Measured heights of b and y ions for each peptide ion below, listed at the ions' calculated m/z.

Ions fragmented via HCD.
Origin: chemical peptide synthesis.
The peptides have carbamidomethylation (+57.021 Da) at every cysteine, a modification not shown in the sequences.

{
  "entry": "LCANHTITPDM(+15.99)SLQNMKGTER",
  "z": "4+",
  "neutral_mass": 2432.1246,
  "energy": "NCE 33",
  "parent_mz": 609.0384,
  "peak_mz": [175.119, 274.122, 295.666, 349.158, 462.231, 482.237, 508.238, 538.779, 582.296, 590.326, 596.261, 655.813, 679.297, 697.309, 713.327, 721.366, 761.853, 774.021, 799.869, 810.393, 812.377, 835.409, 911.440, 919.443, 963.468, 1076.552, 1163.584],
  "i": [433, 376, 93, 431, 736, 208, 633, 212, 399, 364, 114, 429, 130, 478, 430, 463, 999, 215, 108, 239, 321, 498, 155, 198, 559, 122, 163],
  "ann": ["y1", "b2", "y5++", "b6++", "y4", "y8++", "y13+++", "y9++", "y10++", "y5", "b5", "y11++", "b12++", "b6", "y12++", "y6", "y13++", "y20+++", "b14++", "b7", "y14++", "y7", "b8", "y16++", "y8", "y9", "y10"]
}

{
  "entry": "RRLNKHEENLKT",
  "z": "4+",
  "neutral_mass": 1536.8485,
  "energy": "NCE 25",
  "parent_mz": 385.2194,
  "peak_mz": [120.066, 248.160, 269.168, 270.672, 312.182, 334.719, 355.197, 393.211, 403.249, 430.906, 435.719, 467.770, 473.604, 475.287, 532.291, 589.313, 604.330, 645.855, 733.373],
  "i": [548, 97, 47, 26, 150, 177, 113, 340, 136, 547, 31, 93, 215, 94, 121, 999, 87, 619, 60],
  "ann": ["y1", "y2", "b6+++", "b4++", "b7+++", "b5++", "b8+++", "b9+++", "b6++", "b10+++", "y7++", "b7++", "b11+++", "y4", "b8++", "b9++", "y5", "b10++", "y6"]
}

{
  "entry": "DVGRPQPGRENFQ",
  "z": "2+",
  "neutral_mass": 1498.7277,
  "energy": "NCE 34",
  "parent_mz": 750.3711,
  "peak_mz": [147.076, 215.103, 272.124, 294.145, 408.188, 424.206, 428.225, 482.260, 488.236, 525.278, 536.762, 546.781, 603.802, 614.813, 643.323, 653.337, 677.337, 692.858, 807.411, 847.406, 975.464, 1072.517, 1092.554],
  "i": [126, 144, 27, 102, 8, 15, 303, 68, 5, 13, 65, 54, 73, 21, 56, 185, 68, 999, 20, 228, 27, 428, 4],
  "ann": ["y1", "b2", "b3", "y2", "y3", "y7++", "b4", "b9++", "y8++", "b5", "y9++", "b10++", "b11++", "y10++", "y11++", "b6", "b12++", "y12++", "b8", "y7", "y8", "y9", "b10"]
}

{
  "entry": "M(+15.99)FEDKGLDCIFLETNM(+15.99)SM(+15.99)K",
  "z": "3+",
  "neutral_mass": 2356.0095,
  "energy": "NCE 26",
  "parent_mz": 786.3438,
  "peak_mz": [147.113, 295.111, 381.180, 424.154, 493.220, 528.216, 539.181, 556.723, 566.754, 613.265, 642.259, 743.306, 872.349, 952.408, 985.433, 1031.960, 1112.439, 1132.501, 1225.523, 1372.591],
  "i": [92, 75, 191, 49, 78, 173, 56, 609, 267, 407, 251, 689, 999, 84, 679, 69, 274, 595, 266, 74],
  "ann": ["y1", "b2", "y3", "b3", "y8++", "y4", "b4", "b9++", "y9++", "b10++", "y5", "y6", "y7", "b8", "y8", "y17++", "b9", "y9", "b10", "b11"]
}

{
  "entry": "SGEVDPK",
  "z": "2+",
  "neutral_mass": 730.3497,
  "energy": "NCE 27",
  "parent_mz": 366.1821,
  "peak_mz": [145.061, 147.113, 244.166, 274.103, 359.193, 373.172, 458.261, 488.199, 587.304, 644.325],
  "i": [173, 70, 999, 207, 36, 27, 93, 26, 109, 162],
  "ann": ["b2", "y1", "y2", "b3", "y3", "b4", "y4", "b5", "y5", "y6"]
}

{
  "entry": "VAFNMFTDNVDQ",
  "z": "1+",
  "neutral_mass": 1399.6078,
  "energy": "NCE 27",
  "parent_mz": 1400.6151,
  "peak_mz": [563.265, 710.333, 838.358, 926.408, 969.398, 1040.451, 1139.519],
  "i": [265, 327, 157, 189, 187, 592, 999],
  "ann": ["b5", "b6", "y7", "b8", "y8", "b9", "b10"]
}